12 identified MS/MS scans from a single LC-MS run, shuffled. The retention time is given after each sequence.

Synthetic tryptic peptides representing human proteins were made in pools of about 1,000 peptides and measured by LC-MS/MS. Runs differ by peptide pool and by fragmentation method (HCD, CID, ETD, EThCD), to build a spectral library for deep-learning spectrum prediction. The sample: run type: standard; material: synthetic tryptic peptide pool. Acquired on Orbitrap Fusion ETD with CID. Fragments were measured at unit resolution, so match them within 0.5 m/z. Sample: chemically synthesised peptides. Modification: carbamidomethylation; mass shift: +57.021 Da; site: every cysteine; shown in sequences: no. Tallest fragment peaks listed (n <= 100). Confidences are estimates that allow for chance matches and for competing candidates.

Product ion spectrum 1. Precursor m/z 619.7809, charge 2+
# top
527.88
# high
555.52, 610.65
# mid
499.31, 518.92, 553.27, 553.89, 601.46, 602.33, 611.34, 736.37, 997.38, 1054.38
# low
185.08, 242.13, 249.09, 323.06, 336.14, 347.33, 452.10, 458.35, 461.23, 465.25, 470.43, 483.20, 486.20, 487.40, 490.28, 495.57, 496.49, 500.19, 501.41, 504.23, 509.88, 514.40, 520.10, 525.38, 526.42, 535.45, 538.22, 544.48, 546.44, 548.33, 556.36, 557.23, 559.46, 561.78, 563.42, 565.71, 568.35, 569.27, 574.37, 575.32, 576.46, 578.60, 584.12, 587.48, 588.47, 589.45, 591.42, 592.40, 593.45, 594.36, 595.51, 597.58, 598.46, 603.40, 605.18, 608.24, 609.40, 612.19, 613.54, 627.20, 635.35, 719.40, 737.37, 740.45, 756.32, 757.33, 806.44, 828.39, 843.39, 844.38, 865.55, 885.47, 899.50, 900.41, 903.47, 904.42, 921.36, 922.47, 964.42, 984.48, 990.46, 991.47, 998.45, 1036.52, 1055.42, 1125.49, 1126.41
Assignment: LAGPGSEKYSDD
Confidence in the match: 99%
Interpreted peaks: 185.08 = b2+; 242.13 = b3+; 249.09 = y2+; 336.14 = y3+; 483.20 = b6+; 499.31 = y4+ or y9++; 518.92 = y10-H2O++; 527.88 = y10++; 553.27 = b11++; 563.42 = y11++; 610.65 = parent-H2O++; 627.20 = y5+; 740.45 = b8+; 756.32 = y6+; 757.33 = y6+ isotope; 843.39 = y7+; 844.38 = y7+ isotope; 900.41 = y8+; 903.47 = b9+; 904.42 = b9+ isotope; 990.46 = b10+; 991.47 = b10+ isotope; 997.38 = y9+; 998.45 = y9+ isotope; 1054.38 = y10+; 1055.42 = y10+ isotope; 1125.49 = y11+; 1126.41 = y11+ isotope
Elution time: 18.9 minutes

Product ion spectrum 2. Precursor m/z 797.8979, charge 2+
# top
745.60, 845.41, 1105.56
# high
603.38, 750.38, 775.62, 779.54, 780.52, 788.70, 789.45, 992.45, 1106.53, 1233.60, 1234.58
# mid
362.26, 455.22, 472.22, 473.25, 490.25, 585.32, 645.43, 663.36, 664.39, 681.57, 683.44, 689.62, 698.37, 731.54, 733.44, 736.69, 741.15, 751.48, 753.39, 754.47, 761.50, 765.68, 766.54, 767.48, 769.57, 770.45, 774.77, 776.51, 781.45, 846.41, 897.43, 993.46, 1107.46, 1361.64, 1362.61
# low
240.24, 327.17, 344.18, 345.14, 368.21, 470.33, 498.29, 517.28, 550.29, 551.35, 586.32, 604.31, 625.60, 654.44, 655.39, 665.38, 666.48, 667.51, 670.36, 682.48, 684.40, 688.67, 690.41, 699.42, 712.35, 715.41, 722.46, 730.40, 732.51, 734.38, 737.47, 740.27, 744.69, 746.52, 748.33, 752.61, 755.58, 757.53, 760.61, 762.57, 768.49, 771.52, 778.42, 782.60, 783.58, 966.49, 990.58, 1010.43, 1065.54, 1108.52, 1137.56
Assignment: DPDTRLFFLQQQS
Confidence in the match: 99%
Interpreted peaks: 344.18 = y3-H2O+; 362.26 = y3+; 472.22 = y4-H2O+; 490.25 = y4+; 585.32 = b5+ or y5-H2O+; 603.38 = y5+; 604.31 = y5+ isotope; 670.36 = a6+; 698.37 = b6+; 699.42 = b6+ isotope; 745.60 = b12++; 750.38 = y6+; 751.48 = y6+ isotope; 788.70 = parent-H2O++; 845.41 = b7+; 846.41 = b7+ isotope; 897.43 = y7+; 992.45 = b8+; 1010.43 = y8+; 1105.56 = b9+; 1106.53 = b9+ isotope; 1233.60 = b10+; 1234.58 = b10+ isotope; 1361.64 = b11+; 1362.61 = b11+ isotope
Elution time: 45.4 minutes

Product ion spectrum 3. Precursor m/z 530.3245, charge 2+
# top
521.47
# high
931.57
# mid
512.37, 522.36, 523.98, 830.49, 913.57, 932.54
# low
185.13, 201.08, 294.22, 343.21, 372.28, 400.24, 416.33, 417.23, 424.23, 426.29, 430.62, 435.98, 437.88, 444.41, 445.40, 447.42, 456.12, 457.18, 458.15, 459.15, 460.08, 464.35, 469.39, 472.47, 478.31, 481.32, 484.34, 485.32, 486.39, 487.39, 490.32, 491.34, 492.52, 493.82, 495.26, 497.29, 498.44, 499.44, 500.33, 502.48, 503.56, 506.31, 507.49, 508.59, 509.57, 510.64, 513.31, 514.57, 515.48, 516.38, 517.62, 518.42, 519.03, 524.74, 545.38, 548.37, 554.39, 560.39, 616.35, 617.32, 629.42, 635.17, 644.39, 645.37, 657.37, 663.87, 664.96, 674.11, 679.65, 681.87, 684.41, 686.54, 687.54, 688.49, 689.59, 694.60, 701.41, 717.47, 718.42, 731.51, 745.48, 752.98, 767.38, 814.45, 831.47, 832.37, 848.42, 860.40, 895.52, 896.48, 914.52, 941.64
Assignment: KTLTAEGLVK
Confidence in the match: 99%
Interpreted peaks: 426.29 = b4-H2O+; 444.41 = b4+; 515.48 = b5+; 521.47 = parent-H2O++; 644.39 = b6+; 645.37 = b6+ isotope; 684.41 = b7-NH3+; 717.47 = y7+; 718.42 = y7+ isotope; 814.45 = b8+; 830.49 = y8+; 831.47 = y8+ isotope; 913.57 = b9+; 931.57 = y9+; 932.54 = y9+ isotope
Elution time: 24.3 minutes

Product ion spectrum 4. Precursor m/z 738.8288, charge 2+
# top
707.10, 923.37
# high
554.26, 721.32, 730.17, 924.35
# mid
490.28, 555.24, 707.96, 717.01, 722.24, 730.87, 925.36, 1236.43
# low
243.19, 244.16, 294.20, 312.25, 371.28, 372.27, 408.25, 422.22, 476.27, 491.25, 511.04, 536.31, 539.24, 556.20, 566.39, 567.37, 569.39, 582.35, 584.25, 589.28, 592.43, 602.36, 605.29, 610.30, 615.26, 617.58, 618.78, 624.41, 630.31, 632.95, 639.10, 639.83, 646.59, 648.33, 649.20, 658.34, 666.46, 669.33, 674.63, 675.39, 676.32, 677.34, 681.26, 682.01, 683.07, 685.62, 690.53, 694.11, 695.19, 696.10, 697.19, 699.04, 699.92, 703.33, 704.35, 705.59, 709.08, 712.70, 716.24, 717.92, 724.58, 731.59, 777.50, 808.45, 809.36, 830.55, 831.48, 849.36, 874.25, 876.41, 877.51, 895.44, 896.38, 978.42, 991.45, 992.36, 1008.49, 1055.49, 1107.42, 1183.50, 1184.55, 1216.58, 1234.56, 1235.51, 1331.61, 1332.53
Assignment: PPVQCPEDPYM(ox)K
Confidence in the match: 98%
Interpreted peaks: 422.22 = b4+; 554.26 = y4+; 555.24 = y4+ isotope; 582.35 = b5+; 669.33 = y5+; 730.17 = parent-H2O++; 808.45 = b7+; 809.36 = b7+ isotope; 923.37 = b8+; 924.35 = b8+ isotope; 1055.49 = y8+
Elution time: 23.3 minutes

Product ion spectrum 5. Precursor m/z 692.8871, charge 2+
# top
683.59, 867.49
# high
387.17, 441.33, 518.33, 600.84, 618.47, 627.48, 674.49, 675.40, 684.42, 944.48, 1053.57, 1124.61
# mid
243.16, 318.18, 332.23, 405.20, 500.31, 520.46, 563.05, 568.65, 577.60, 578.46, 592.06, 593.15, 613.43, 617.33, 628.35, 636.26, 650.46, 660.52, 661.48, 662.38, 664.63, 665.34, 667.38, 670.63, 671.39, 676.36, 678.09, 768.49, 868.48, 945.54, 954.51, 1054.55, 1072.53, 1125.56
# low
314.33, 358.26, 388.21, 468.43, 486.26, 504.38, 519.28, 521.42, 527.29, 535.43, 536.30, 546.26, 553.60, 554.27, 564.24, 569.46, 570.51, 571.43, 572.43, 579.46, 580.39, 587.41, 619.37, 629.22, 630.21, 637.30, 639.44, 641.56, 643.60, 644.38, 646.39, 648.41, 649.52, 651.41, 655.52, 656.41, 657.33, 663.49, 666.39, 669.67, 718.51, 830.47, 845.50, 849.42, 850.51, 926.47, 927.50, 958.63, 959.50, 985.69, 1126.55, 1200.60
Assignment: LAKQPETVSVAEL
Confidence in the match: 99%
Interpreted peaks: 243.16 = y2-H2O+; 332.23 = y3+; 441.33 = b4+; 518.33 = y5+; 519.28 = y5+ isotope; 600.84 = y11++; 617.33 = y6+; 627.48 = b12++ or y12-H2O++; 639.44 = a6+; 667.38 = b6+; 683.59 = parent-H2O++; 718.51 = y7+; 768.49 = b7+; 849.42 = b8-H2O+; 867.49 = b8+; 868.48 = b8+ isotope; 926.47 = y9-H2O+; 944.48 = y9+; 945.54 = y9+ isotope; 954.51 = b9+; 1053.57 = b10+; 1072.53 = y10+; 1124.61 = b11+; 1125.56 = b11+ isotope; 1200.60 = y11+
Elution time: 35.7 minutes

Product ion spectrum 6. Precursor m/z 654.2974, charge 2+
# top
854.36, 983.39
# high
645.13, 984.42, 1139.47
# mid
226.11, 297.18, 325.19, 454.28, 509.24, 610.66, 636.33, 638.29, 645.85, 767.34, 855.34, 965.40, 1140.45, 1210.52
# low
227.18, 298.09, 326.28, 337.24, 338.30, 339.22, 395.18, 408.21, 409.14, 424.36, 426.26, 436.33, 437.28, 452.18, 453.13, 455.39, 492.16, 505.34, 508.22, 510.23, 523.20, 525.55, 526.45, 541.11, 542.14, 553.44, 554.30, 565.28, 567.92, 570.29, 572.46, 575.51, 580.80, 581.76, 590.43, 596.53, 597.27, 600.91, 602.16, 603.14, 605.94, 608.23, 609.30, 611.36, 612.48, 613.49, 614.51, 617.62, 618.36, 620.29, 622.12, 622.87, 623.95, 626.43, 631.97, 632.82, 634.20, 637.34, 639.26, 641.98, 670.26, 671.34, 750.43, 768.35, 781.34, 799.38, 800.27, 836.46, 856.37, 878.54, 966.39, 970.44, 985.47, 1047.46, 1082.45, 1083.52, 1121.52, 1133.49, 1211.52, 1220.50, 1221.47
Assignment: PAGVESEEGGGYR
Confidence in the match: 99%
Interpreted peaks: 226.11 = b3+; 297.18 = a4+; 325.19 = b4+; 395.18 = y3+; 426.26 = a5+; 452.18 = y4+; 453.13 = y4+ isotope; 454.28 = b5+; 455.39 = b5+ isotope; 509.24 = y5+; 510.23 = y5+ isotope; 523.20 = b6-H2O+; 570.29 = y11++; 605.94 = y12++; 620.29 = y6-H2O+; 638.29 = y6+; 639.26 = y6+ isotope; 645.13 = parent-H2O++; 670.26 = b7+; 671.34 = b7+ isotope; 767.34 = y7+; 768.35 = y7+ isotope; 781.34 = b8-H2O+; 799.38 = b8+; 800.27 = b8+ isotope; 854.36 = y8+; 855.34 = y8+ isotope; 856.37 = b9+; 965.40 = y9-H2O+; 970.44 = b11+; 983.39 = y9+; 984.42 = y9+ isotope; 1082.45 = y10+; 1083.52 = y10+ isotope; 1121.52 = y11-H2O+; 1133.49 = b12+; 1139.47 = y11+; 1140.45 = y11+ isotope; 1210.52 = y12+; 1211.52 = y12+ isotope
Elution time: 18.0 minutes

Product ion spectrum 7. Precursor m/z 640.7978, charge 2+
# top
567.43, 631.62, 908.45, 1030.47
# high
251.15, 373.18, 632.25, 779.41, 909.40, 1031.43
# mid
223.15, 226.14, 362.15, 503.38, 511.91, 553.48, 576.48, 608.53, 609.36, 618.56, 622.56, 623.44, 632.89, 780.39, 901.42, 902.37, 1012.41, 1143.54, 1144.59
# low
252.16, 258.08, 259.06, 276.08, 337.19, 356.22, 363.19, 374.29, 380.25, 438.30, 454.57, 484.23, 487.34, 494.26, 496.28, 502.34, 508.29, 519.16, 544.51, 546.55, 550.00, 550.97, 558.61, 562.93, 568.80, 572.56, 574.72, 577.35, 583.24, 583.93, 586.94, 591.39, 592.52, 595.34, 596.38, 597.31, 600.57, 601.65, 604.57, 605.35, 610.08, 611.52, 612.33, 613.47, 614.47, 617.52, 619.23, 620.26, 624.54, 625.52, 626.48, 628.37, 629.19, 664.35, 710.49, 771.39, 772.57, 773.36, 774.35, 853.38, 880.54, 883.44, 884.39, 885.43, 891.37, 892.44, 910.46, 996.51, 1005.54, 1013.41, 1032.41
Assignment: HLEQRDEPQE
Confidence in the match: 99%
Interpreted peaks: 223.15 = a2+; 251.15 = b2+; 258.08 = y2-H2O+; 276.08 = y2+; 362.15 = b3-H2O+; 373.18 = y3+; 374.29 = y3+ isotope; 380.25 = b3+; 484.23 = y4-H2O+; 502.34 = y4+; 503.38 = b8++; 508.29 = b4+; 567.43 = b9++; 631.62 = parent-H2O++; 664.35 = b5+; 773.36 = y6+; 774.35 = y6+ isotope; 779.41 = b6+; 780.39 = b6+ isotope; 883.44 = y7-H2O+; 891.37 = b7-NH3+; 892.44 = b7-NH3+ isotope; 901.42 = y7+; 902.37 = y7+ isotope; 908.45 = b7+; 909.40 = b7+ isotope; 1005.54 = b8+; 1012.41 = y8-H2O+; 1030.47 = y8+; 1031.43 = y8+ isotope; 1143.54 = y9+; 1144.59 = y9+ isotope
Elution time: 12.2 minutes

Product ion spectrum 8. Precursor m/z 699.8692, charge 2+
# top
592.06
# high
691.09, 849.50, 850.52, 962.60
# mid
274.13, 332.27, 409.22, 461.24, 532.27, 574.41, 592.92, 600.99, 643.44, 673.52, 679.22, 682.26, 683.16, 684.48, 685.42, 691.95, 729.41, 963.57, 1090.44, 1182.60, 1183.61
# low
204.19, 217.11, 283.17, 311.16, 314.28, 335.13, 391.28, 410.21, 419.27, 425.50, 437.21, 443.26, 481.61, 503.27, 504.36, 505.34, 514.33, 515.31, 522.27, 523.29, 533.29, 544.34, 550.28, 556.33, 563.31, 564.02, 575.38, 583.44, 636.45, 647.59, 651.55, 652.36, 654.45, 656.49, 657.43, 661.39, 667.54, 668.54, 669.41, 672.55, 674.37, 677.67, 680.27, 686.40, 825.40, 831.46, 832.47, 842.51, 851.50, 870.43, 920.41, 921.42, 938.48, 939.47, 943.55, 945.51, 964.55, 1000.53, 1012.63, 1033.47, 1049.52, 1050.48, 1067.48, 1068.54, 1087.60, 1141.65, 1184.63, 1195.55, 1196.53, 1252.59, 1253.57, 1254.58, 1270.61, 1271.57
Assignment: SEGYLFQLEKGK
Confidence in the match: 99%
Interpreted peaks: 204.19 = y2+; 217.11 = b2+; 274.13 = b3+; 314.28 = y3-H2O+; 332.27 = y3+; 409.22 = a4+; 419.27 = b4-H2O+; 437.21 = b4+; 443.26 = y4-H2O+; 461.24 = y4+; 522.27 = a5+; 532.27 = b5-H2O+; 550.28 = b5+; 556.33 = y5-H2O+; 574.41 = y5+; 575.38 = y5+ isotope; 592.06 = y10++; 656.49 = y11++; 684.48 = y6-H2O+; 685.42 = y6-NH3+; 686.40 = y6-NH3+ isotope; 691.09 = parent-H2O++; 825.40 = b7+; 831.46 = y7-H2O+; 849.50 = y7+; 850.52 = y7+ isotope; 920.41 = b8-H2O+; 938.48 = b8+; 962.60 = y8+; 963.57 = y8+ isotope; 1049.52 = b9-H2O+; 1067.48 = b9+; 1068.54 = b9+ isotope; 1182.60 = y10+; 1183.61 = y10+ isotope; 1195.55 = b10+; 1196.53 = b10+ isotope; 1252.59 = b11+; 1253.57 = b11+ isotope
Elution time: 34.8 minutes

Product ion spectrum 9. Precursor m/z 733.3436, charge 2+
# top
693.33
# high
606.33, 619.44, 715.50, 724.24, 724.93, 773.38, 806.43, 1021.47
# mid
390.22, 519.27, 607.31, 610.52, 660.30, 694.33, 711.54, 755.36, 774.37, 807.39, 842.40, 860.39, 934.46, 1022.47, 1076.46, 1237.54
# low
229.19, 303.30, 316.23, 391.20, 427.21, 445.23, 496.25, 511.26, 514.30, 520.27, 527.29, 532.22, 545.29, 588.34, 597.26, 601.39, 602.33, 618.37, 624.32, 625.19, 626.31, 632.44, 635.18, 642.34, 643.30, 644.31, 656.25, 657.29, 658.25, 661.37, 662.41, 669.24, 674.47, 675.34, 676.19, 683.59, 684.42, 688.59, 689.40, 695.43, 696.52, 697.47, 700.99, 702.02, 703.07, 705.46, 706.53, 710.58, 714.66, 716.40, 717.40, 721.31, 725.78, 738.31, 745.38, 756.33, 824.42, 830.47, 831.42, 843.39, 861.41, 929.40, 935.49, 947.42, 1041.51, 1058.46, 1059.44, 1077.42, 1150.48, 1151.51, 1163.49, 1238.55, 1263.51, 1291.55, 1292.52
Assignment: VESESQLSSERSQ
Confidence in the match: 95%
Interpreted peaks: 229.19 = b2+; 316.23 = b3+; 390.22 = y3+; 391.20 = y3+ isotope; 427.21 = b4-H2O+; 445.23 = b4+; 514.30 = b5-H2O+; 519.27 = y4+; 520.27 = y4+ isotope; 532.22 = b5+; 588.34 = y5-H2O+; 606.33 = y5+; 607.31 = y5+ isotope; 610.52 = y11-H2O++; 619.44 = y11++; 642.34 = b6-H2O+; 660.30 = b6+; 661.37 = b6+ isotope; 675.34 = y6-H2O+; 676.19 = y6-H2O+ isotope; 693.33 = y6+; 694.33 = y6+ isotope; 724.24 = parent-H2O++; 745.38 = a7+; 755.36 = b7-H2O+; 773.38 = b7+; 774.37 = b7+ isotope; 806.43 = y7+; 807.39 = y7+ isotope; 842.40 = b8-H2O+; 860.39 = b8+; 861.41 = b8+ isotope; 929.40 = b9-H2O+; 934.46 = y8+; 935.49 = y8+ isotope; 947.42 = b9+; 1021.47 = y9+; 1022.47 = y9+ isotope; 1058.46 = b10-H2O+; 1076.46 = b10+; 1077.42 = b10+ isotope; 1150.48 = y10+; 1151.51 = y10+ isotope; 1237.54 = y11+; 1238.55 = y11+ isotope
Elution time: 17.1 minutes

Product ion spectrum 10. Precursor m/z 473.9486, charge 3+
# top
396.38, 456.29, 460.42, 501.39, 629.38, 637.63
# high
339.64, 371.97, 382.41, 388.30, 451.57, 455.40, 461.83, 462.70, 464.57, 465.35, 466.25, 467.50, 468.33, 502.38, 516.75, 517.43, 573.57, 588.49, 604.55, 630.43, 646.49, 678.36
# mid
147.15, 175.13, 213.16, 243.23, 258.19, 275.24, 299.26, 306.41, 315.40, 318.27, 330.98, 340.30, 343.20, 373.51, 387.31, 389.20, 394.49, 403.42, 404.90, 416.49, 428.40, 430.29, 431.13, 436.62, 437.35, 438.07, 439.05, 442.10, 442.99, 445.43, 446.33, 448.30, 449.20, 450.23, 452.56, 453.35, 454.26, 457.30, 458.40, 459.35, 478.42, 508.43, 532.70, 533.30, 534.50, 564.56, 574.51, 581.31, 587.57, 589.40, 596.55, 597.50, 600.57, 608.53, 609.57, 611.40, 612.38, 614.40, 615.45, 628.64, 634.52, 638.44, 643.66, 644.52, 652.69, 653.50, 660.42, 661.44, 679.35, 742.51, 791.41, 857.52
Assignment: KHSLPDIQLLQK
Confidence in the match: 99%
Interpreted peaks: 147.15 = y1+; 258.19 = y2-NH3+; 275.24 = y2+; 339.64 = b6++; 371.97 = y6++; 388.30 = y3+; 396.38 = b7++; 448.30 = b4-H2O+; 460.42 = b8++; 468.33 = parent-H2O+++; 501.39 = y4+; 502.38 = y4+ isotope; 516.75 = b9++; 534.50 = y9++; 573.57 = b10++; 611.40 = y5-H2O+; 612.38 = y5-NH3+; 629.38 = y5+; 630.43 = y5+ isotope; 637.63 = b11++; 646.49 = y11++; 678.36 = b6+; 679.35 = b6+ isotope; 742.51 = y6+; 791.41 = b7+; 857.52 = y7+
Elution time: 32.6 minutes

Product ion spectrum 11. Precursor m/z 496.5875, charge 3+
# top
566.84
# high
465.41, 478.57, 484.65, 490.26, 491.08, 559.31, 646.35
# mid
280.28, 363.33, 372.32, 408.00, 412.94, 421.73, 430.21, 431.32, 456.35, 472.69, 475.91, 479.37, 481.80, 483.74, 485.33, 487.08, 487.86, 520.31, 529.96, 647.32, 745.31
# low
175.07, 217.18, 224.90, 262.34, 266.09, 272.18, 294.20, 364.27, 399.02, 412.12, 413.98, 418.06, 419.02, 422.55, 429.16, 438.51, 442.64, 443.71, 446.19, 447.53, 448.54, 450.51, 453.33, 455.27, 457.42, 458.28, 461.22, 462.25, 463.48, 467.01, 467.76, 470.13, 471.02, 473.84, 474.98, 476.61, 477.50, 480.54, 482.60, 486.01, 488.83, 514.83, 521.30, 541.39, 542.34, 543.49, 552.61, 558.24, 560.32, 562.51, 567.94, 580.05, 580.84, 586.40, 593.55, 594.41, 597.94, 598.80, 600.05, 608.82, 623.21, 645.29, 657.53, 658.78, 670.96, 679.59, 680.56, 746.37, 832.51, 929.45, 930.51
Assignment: HRHQPSVSEGTPR
Confidence in the match: 99%
Interpreted peaks: 175.07 = y1+; 272.18 = y2+; 280.28 = b4++ or y5++; 294.20 = b2+; 363.33 = b6-H2O++; 372.32 = b6++; 412.94 = b7-H2O++; 421.73 = b7++; 430.21 = y4+; 456.35 = b8-H2O++ or y9-H2O++; 465.41 = y9++ or b8++; 529.96 = b9++; 558.24 = b10++; 559.31 = y5+ or b4+; 597.94 = y11++; 608.82 = b11++; 646.35 = y6+; 647.32 = y6+ isotope; 745.31 = y7+; 746.37 = y7+ isotope; 832.51 = y8+; 929.45 = y9+ or b8+
Elution time: 10.3 minutes

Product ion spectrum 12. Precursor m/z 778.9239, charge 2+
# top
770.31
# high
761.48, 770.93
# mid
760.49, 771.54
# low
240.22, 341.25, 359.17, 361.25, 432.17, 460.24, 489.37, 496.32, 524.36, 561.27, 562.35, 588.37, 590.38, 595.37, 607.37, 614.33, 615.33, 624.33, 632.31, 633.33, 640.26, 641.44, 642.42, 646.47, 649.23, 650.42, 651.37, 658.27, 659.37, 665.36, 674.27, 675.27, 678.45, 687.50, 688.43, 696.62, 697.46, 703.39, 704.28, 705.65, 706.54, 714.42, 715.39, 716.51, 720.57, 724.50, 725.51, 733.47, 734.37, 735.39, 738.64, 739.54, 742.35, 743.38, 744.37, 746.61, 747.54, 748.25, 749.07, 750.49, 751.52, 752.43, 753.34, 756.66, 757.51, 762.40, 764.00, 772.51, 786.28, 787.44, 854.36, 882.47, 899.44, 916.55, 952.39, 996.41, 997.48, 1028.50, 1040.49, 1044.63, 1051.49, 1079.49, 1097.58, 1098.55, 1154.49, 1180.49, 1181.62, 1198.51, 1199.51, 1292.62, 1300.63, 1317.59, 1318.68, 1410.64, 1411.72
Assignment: QQQQQNDVVKLTK
Confidence in the match: 99%
Interpreted peaks: 641.44 = b5+; 687.50 = y6+; 770.31 = parent-H2O++; 899.44 = y8-NH3+
Elution time: 20.6 minutes